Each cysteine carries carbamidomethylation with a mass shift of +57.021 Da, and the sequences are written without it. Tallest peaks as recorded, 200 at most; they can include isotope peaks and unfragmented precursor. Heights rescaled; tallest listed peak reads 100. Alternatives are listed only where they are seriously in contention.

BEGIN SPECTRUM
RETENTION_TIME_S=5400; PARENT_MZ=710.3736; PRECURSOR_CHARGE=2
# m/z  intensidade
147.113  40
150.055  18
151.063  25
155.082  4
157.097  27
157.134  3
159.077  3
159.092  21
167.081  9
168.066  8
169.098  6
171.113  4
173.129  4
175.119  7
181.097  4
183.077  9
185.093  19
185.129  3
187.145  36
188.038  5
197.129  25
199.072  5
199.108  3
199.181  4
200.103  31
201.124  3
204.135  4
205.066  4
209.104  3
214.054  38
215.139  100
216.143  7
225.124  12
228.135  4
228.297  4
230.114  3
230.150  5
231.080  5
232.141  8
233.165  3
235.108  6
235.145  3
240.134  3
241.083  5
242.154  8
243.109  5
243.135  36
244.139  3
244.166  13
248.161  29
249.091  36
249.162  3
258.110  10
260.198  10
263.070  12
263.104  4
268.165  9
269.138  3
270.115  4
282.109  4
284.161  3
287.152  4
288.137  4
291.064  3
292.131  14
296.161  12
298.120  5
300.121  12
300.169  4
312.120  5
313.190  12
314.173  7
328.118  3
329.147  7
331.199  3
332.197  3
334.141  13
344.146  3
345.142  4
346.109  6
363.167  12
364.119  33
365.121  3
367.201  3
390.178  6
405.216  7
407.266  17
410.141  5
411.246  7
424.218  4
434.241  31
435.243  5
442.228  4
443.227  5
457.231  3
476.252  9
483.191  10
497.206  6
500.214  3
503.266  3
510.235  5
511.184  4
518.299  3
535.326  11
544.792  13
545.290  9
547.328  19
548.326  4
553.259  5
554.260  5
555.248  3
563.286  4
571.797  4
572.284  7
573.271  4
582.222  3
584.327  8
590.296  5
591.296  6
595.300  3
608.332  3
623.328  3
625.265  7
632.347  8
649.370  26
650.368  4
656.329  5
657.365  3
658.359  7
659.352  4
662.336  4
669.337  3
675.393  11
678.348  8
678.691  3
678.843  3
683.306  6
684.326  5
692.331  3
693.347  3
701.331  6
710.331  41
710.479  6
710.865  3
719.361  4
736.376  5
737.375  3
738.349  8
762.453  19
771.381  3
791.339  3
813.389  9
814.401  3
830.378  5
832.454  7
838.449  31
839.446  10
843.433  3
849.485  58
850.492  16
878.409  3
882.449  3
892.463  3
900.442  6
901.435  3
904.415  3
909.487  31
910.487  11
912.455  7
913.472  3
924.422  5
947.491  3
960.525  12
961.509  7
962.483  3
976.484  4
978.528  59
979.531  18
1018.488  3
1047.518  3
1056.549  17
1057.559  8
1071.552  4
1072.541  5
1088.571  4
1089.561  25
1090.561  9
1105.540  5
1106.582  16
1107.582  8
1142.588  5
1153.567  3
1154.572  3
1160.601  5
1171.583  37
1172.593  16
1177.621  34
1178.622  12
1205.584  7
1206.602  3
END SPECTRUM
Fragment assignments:
| m/z | ion |
|---|---|
| 147.113 | y1 |
| 260.198 | y2 |
| 407.266 | y3 |
| 535.326 | y4 |
| 649.370 | y5 |
| 762.453 | y6 |
| 849.485 | y7 |
| 978.528 | y8 |
| 1106.582 | y9 |
| 1177.621 | y10 |
| 243.135 | b2 |
| 314.173 | b3 |
| 442.228 | b4 |
| 518.299 | y4-NH3 |
| 632.347 | y5-NH3 |
| 832.454 | y7-NH3 |
| 960.525 | y8-H2O |
| 961.509 | y8-NH3 |
| 1088.571 | y9-H2O |
| 1089.561 | y9-NH3 |
| 544.792 | y9-H2O²⁺ |
| 1160.601 | y10-NH3 |
| 225.124 | b2-H2O |
| 296.161 | b3-H2O |
| 424.218 | b4-H2O |
| 553.259 | b5-H2O |
| 215.139 | a2 |
| 313.190 | int. LAQ |
| 329.147 | int. AQQ(+0.98) |
| 345.142 | int. QQ(+0.98)S |
| 390.178 | int. NQF |
| 443.227 | int. SLNQ |
| 503.266 | int. LNQF |
| 216.143 | a2 13C |
| 244.139 | b2 13C |
| 545.290 | y9-H2O²⁺ 13C |
| 650.368 | y5 13C |
| 850.492 | y7 13C |
| 979.531 | y8 13C |
| 1090.561 | y9-NH3 13C |
| 1107.582 | y9 13C |
| 1178.622 | y10 13C |
Proposed peptide: ELAQQ(+0.98)SLNQFLK
Est. probability: 90%
PTMs: deamidation on Q5
Elemental formula: C63H102N16O21
Calculated mass: 1418.7405 Da
Error: -5.6 ppm
Share of listed intensity explained: 35%
Cleavages seen: 10 of 11
Species: Bombyx mori
Order not shown by the fragments: E1-L2

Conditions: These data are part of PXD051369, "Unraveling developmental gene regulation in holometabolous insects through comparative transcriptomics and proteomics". Source organism: Bombyx mori. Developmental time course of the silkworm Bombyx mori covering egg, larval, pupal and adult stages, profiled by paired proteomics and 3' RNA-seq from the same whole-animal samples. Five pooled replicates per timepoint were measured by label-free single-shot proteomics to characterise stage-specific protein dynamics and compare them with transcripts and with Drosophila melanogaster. The protein sample was treated with trypsin for digestion. How were the spectra acquired? On Orbitrap Exploris 480, using HCD.